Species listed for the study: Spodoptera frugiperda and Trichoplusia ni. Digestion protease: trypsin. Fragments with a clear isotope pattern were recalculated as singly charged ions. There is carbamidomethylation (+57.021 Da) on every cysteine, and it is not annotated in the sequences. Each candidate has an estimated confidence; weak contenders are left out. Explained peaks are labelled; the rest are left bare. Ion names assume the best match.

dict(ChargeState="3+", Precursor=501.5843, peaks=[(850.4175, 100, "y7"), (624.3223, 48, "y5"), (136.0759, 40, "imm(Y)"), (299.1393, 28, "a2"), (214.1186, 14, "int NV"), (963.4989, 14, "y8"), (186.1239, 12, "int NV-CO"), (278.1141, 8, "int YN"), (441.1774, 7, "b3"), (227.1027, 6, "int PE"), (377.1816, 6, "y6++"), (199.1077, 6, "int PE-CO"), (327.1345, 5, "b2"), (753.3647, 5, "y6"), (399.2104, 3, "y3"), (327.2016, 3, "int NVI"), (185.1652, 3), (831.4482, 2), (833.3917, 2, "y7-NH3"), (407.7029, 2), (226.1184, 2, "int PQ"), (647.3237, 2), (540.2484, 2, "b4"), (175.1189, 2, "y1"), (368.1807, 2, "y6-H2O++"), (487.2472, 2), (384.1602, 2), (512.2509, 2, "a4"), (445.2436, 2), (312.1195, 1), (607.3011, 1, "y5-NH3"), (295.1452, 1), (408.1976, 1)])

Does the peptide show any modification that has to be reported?
Nope.

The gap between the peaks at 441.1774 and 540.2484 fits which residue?
Peak-to-peak difference 99.0710; matches valine (V), residue mass 99.0684.

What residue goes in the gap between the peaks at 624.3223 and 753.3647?
Delta = 129.0424; match: glutamate (E) (residue mass 129.0426).

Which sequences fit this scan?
{"YYNVIPEPQHSR": "99%"}

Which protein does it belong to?
Large ribosomal subunit protein bL27m (LOC113507739, A0A7E5X270, Trichoplusia ni), residues 121 to 132.

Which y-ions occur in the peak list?
y1, y3, y5, y6, y7 and y8.

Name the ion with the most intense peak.
m/z 850.4175 is due to y7, that is, the last 7 residues (PEPQHSR), charge 1+.

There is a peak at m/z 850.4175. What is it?
At m/z 850.4175: y7, corresponding to the last 7 residues (PEPQHSR), charge 1+.